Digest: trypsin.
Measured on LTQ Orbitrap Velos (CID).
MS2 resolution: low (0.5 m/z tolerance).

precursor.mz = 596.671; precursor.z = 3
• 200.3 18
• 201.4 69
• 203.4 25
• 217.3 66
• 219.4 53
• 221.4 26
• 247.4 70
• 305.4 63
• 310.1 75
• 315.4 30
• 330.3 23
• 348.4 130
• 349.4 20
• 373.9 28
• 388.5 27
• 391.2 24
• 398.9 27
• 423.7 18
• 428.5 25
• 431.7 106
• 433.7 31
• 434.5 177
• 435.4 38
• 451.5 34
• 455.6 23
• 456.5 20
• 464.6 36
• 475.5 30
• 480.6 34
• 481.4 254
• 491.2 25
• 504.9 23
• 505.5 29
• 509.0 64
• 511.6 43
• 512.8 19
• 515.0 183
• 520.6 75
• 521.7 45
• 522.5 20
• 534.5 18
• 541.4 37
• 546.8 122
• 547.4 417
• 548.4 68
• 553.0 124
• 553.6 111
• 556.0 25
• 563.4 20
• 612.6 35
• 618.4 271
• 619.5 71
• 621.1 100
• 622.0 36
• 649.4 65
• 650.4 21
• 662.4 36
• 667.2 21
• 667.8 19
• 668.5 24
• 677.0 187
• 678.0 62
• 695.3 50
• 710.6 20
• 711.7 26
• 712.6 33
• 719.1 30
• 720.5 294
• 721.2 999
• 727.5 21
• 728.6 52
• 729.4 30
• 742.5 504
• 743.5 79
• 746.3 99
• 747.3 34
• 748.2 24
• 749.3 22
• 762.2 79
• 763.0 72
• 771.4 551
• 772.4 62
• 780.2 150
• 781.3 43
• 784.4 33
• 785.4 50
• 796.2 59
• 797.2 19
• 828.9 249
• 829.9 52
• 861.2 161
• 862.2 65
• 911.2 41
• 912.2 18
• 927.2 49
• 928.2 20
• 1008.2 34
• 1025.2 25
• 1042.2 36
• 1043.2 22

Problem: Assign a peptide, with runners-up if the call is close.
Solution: [+304.2054]-EIAQDFK[+304.2054]TDL [99%]

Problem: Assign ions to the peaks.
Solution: 431.7: b5++; 434.5: b1; 435.4: b1 isotope; 547.4: b2; 548.4: b2 isotope; 618.4: b3; 619.5: b3 isotope; 721.2: b7++; 746.3: b4; 747.3: b4 isotope; 771.4: b8++; 780.2: y4; 781.3: y4 isotope; 828.9: b9++

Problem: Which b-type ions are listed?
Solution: b1, b2, b3, b4, b5, b7, b8 and b9.

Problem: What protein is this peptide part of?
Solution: Histone H3.1 (Q6LED0, Rattus norvegicus), residues 74 to 83 (shared; other genes: 10).

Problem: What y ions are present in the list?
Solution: y4.